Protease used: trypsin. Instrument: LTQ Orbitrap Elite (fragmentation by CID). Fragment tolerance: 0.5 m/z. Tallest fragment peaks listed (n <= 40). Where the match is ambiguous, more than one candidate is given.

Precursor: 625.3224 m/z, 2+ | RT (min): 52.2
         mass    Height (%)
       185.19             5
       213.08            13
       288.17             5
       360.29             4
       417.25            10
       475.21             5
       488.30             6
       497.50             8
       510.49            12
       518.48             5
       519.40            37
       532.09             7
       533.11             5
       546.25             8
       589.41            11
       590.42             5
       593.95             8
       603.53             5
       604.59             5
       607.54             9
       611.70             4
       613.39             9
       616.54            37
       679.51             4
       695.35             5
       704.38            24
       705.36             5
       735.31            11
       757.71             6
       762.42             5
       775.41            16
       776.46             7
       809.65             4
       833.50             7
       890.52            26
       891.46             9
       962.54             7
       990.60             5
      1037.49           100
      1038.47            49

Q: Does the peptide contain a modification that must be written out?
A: Nope.

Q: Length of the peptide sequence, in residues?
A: The peptide has 11 residues.

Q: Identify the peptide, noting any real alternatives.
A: IVFDADTAEIR, very strong

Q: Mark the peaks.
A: 1037.49 = y9 | 1038.47 = y9 isotope | 616.54 = p-H2O²⁺ | 519.40 = y9²⁺ | 890.52 = y8 | 704.38 = y6 | 775.41 = y7 | 213.08 = b2 | 510.49 = y9-H2O²⁺ | 589.41 = y5 | 417.25 = y3 | 891.46 = y8 isotope | 546.25 = b5 | 776.46 = y7 isotope | 962.54 = b9 | 833.50 = b8 | 488.30 = y4 | 288.17 = y2 | 762.42 = b7 | 590.42 = y5 isotope | 185.19 = a2 | 705.36 = y6 isotope | 475.21 = b4 | 360.29 = b3

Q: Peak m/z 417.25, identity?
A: Peak m/z 417.25 -> y3: the last 3 residues (EIR), charge 1+.

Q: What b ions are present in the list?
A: b2, b3, b4, b5, b7, b8 and b9.

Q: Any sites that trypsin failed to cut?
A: It has none.

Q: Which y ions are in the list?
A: y2, y3, y4, y5, y6, y7, y8 and y9.